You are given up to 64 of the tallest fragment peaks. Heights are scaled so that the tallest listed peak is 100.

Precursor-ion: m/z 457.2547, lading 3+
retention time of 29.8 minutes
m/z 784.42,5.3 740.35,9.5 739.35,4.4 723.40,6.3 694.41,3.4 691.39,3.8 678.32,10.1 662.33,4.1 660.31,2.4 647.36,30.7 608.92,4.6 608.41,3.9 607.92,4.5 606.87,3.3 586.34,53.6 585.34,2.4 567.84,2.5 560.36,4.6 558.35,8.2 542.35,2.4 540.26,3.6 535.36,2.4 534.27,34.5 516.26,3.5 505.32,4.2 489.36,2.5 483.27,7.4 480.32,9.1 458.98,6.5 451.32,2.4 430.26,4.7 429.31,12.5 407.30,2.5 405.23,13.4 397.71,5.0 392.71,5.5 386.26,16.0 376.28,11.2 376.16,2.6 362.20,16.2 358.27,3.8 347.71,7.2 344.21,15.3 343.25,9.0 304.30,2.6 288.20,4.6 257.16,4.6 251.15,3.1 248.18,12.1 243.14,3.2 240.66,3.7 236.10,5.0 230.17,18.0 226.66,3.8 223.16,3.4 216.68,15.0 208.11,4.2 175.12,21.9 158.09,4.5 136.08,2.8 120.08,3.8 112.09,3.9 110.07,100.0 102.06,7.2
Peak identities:
ion	m/z
y(1) +R	175.12
y(3) +MV	405.23
y(4) +E	534.27
y(5) +L	647.36
y(6) +H	784.42
y(6)^2	392.71
b(1) +(tmt)-N	344.21
b(3) +LE	586.34
b(4) +H	723.40
b(4)^2	362.20
b(6)^2 +LE	483.27
y(1)-17	158.09
y(2)-17	257.16
y(4)-18	516.26
a(2)	429.31
a(3)	558.35
internal HL-28	223.16
internal LE	243.14
internal HL	251.15
Imm-E	102.06
Imm-H	110.07
Imm-R-17	112.09
whole tag	230.17
Candidate sequences:
#1 (tmt)-NLEHLEMVR (confidence 0.99)
Calculated monoisotopic mass: 1368.7387 Da
Error: +2.6 ppm
Backbone bonds with an ion: 6 of 8
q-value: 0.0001
Taxon: Rattus norvegicus
Precursor neutral mass: 1368.742 Da
Stretches of unproven order: L2-E3, M7-V8

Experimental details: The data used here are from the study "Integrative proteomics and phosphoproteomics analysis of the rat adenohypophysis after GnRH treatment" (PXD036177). Species: Rattus norvegicus. Sample conditions: material: adenohypophysis; multiplexed conditions: negative control and GnRH (gonadorelin) treated. Proteolytic enzyme: trypsin. Peptides were fragmented with HCD and the spectra were recorded on Q Exactive HF.